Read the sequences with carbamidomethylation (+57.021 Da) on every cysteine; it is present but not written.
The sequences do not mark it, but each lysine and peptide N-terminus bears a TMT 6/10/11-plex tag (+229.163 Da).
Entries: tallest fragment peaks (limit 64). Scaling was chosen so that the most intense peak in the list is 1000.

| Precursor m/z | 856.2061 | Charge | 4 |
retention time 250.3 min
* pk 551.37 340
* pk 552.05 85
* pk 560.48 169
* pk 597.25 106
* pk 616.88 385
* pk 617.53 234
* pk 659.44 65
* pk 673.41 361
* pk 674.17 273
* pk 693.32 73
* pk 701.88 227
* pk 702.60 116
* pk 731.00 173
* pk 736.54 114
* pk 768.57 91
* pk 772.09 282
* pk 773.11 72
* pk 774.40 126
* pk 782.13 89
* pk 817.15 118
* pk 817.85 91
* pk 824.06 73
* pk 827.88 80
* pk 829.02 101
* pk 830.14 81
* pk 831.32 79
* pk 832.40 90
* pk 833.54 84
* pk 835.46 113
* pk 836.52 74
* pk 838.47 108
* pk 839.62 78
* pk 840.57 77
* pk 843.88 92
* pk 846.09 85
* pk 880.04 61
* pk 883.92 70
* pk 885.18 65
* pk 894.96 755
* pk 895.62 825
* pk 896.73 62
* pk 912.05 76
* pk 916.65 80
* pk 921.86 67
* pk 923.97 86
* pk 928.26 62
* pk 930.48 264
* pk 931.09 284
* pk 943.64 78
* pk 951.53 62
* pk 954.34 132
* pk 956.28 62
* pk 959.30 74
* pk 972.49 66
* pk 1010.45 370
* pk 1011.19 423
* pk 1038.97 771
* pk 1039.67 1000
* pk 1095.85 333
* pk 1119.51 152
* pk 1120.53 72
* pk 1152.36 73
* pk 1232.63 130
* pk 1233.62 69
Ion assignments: 1038.97 -> y16++ | 894.96 -> y13++ | 616.88 -> b9++ | 1010.45 -> y15++ | 1095.85 -> y17++ | 930.48 -> y14++ | 731.00 -> y17+++ | 1119.51 -> b8 | 1232.63 -> b9 | 774.40 -> b5 | 597.25 -> y13+++ | 817.85 -> b13++ or y19+++ | 768.57 -> y18+++ | 1152.36 -> y18++ | 1120.53 -> b8 isotope | 1233.62 -> b9 isotope | 972.49 -> b7 | 659.44 -> b4
Putative IDs:
1. GQPFDPTFLIGCAPCNVIADILFNKR 0.90
Modifications: only the fixed ones
Mass error: -4.1 ppm
Explained intensity: 36%
Bond coverage: 9 of 25
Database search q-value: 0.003
Source protein: Cytochrome P450 2E1 (Cyp2e1, P05182)
Protein positions: 163-188
Residues whose order the peaks leave open: G1-F4, P6-T7, P14-R26

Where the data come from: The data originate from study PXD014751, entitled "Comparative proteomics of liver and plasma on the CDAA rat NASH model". Origin (species): Rattus norvegicus. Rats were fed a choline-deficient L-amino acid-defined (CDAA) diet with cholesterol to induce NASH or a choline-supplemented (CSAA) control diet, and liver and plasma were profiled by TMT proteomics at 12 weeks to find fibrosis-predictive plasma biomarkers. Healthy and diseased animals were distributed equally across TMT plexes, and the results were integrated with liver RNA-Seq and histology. Sample conditions: strain: Han Wistar (RjHan:WI); time: 12 weeks on diet; diet: CDAA and CSAA animals mixed in one TMT plex. The digest was prepared with trypsin. Note that the data were acquired on Orbitrap Fusion Lumos with CID fragmentation. Expect fragment mass errors of up to 0.5 m/z.